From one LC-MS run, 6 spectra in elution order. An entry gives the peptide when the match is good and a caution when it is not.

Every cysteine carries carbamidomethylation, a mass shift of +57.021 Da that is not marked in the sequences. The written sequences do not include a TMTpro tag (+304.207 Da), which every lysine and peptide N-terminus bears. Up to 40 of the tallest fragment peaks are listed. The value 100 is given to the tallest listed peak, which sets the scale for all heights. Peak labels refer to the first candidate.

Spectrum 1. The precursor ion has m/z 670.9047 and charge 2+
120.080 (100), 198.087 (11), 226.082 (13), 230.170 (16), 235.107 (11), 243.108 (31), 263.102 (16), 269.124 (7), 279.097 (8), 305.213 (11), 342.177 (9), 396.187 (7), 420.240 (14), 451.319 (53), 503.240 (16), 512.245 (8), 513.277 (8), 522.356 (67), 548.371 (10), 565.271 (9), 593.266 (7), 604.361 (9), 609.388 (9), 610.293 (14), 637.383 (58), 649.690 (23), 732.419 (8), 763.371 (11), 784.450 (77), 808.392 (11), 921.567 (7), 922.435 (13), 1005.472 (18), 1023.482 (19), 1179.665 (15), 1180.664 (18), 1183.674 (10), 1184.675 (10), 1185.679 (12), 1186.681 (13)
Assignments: cleaved tag 305.213, b1 420.240, y1 451.319, b3 604.361, y3 609.388, b4 732.419, y6 921.567
Hits:
#1 DLAQGTK, 0.80
#2 DIAQGTK, 0.05

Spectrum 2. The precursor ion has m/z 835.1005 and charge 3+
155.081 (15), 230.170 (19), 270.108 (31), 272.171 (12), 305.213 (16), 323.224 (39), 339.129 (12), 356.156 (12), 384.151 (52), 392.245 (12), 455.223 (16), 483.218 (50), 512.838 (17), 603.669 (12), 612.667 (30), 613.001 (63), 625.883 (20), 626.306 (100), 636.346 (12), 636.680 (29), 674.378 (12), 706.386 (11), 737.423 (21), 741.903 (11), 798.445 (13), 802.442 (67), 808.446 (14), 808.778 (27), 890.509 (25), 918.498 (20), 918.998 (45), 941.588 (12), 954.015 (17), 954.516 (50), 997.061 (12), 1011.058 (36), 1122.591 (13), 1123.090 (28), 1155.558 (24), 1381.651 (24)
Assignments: y2 272.171, cleaved tag 305.213, b1 392.245, b4^2 512.838, b6^2 625.883, y5 626.306, parent-H3PO4^3 802.442, b11-H3PO4^2 890.509, y10-H3PO4 1155.558, y12-H3PO4 1381.651
Hits:
#1 SLSKPEPTYVS[Phospho]PPCPR, 0.85
#2 SLSKPEPT[Phospho]YVSPPCPR, 0.05
Formula: C96[13C]14H178N23[15N]4O34PS | Calculated mass: 2502.2839 Da | Share of listed intensity explained: 30% | From protein: Treslin (TICRR, Q7Z2Z1)

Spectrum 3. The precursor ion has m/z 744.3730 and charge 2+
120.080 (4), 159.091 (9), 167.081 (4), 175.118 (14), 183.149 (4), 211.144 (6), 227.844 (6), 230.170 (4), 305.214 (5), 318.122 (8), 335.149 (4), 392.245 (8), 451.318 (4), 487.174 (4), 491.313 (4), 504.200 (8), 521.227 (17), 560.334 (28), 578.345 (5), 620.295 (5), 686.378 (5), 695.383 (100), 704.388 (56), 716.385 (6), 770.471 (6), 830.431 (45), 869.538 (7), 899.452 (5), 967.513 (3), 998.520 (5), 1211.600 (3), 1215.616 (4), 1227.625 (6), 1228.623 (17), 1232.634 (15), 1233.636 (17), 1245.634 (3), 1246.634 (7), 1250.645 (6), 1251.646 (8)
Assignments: imm W 159.091, y1 175.118, internal-PL-CO 183.149, internal-PL 211.144, cleaved tag 305.214, y2-NH3 318.122, y2 335.149, b1 392.245, b2 491.313, y3-NH3 504.200, y3 521.227, b3-H3PO4 560.334, y4 620.295, parent-H3PO4^2 695.383, b5-H3PO4 770.471, y6 830.431, b6-H3PO4 869.538, y7-H3PO4 899.452, b6 967.513, y8-H3PO4 998.520
Hits:
#1 SVS[Phospho]PLVWCR, 0.99
Formula: C57[13C]7H104N15[15N]2O19PS | Calculated mass: 1486.7328 Da | Share of listed intensity explained: 61% | From protein: SLAIN motif-containing protein 2 (SLAIN2, Q9P270)

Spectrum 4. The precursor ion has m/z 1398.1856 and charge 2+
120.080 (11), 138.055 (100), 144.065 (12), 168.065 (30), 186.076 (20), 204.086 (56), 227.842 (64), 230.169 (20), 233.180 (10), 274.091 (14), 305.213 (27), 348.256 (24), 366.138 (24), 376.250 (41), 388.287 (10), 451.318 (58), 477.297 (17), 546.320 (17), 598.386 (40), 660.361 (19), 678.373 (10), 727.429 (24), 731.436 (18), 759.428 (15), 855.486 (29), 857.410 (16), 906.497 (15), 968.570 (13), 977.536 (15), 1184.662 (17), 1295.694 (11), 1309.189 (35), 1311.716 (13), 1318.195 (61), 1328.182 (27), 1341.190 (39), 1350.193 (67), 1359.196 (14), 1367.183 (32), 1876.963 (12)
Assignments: imm F 120.080, cleaved tag 305.213, a1 348.256, b1 376.250, y1 451.318, b2 477.297, b3-H3PO4 546.320, y2 598.386, b4-H3PO4 660.361, y3 727.429, b5-H3PO4 759.428, y4 855.486, b5 857.410, b6-H3PO4 906.497, y5 968.570, b7-H3PO4 977.536, y8 1311.716
Hits:
#1 ATS[Phospho]NVFAM[Oxidation]FDQSQIQEFK, 0.99
Formula: C109[13C]14H190N25[15N]4O40PS | Calculated mass: 2794.3534 Da | Share of listed intensity explained: 36%

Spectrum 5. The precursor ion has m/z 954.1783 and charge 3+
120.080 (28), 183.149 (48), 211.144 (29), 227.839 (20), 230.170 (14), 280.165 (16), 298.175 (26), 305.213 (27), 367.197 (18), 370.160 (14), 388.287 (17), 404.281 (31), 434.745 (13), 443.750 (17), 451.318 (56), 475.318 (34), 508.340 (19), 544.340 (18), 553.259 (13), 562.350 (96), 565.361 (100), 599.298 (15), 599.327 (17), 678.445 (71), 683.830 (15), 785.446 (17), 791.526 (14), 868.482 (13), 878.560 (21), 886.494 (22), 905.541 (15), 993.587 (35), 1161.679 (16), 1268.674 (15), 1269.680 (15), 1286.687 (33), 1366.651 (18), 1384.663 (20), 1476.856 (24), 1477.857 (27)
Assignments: internal-PL-CO 183.149, internal-PL 211.144, internal-PLS-H2O 280.165, internal-PLS 298.175, cleaved tag 305.213, b1 404.281, y1 451.318, b2 475.318, b3-H2O 544.340, b3 562.350, y2 565.361, internal-PLSSVD 599.298, y3 678.445, b6-H3PO4 785.446, y4 791.526, y5 878.560, b7-H3PO4 886.494, y6 993.587, y8-H2O 1161.679, b11-H3PO4 1286.687, b11-H2O 1366.651, b11 1384.663, y11 1476.856, y11+i 1477.857
Hits:
#1 VASPGS[Phospho]TIDTAPLSSVDSLINK, 0.75
#2 VASPGST[Phospho]IDTAPLSSVDSLINK, 0.15
#3 VAS[Phospho]PGSTIDTAPLSSVDSLINK, 0.05
From protein: Cingulin (CGN, Q9P2M7)

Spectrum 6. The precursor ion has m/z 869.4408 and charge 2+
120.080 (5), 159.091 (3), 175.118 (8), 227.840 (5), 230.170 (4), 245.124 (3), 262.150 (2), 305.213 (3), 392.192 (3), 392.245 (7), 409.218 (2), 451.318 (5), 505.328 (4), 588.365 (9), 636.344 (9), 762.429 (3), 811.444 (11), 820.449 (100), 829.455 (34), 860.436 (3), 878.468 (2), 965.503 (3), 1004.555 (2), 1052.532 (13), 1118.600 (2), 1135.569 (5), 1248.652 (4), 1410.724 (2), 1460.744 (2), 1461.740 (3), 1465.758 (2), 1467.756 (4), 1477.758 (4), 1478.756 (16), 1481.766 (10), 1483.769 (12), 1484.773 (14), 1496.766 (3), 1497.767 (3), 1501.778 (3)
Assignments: imm F 120.080, y1 175.118, y2-NH3 245.124, y2 262.150, cleaved tag 305.213, y3-NH3 392.192, b1 392.245, y3 409.218, b2 505.328, b3-H3PO4 588.365, y5 636.344, b5-H3PO4 762.429, parent-H3PO4^2 820.449, parent-H2O^2 860.436, y7 878.468, y8 965.503, b7-H3PO4 1004.555, y9 1052.532, b8-H3PO4 1118.600, y10-H3PO4 1135.569, y11-H3PO4 1248.652
Hits:
#1 SLT[Phospho]SSLENIFSR, 0.98
Formula: C66[13C]7H122N17[15N]2O27P | Calculated mass: 1736.8671 Da | Share of listed intensity explained: 58% | From protein: TBC1 domain family member 4 (TBC1D4, O60343)

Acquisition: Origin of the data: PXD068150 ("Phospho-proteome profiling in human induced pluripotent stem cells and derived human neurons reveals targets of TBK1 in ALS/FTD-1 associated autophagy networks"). This one is from Homo sapiens. Proteins were digested with trypsin. MS2 fragmentation method: HCD.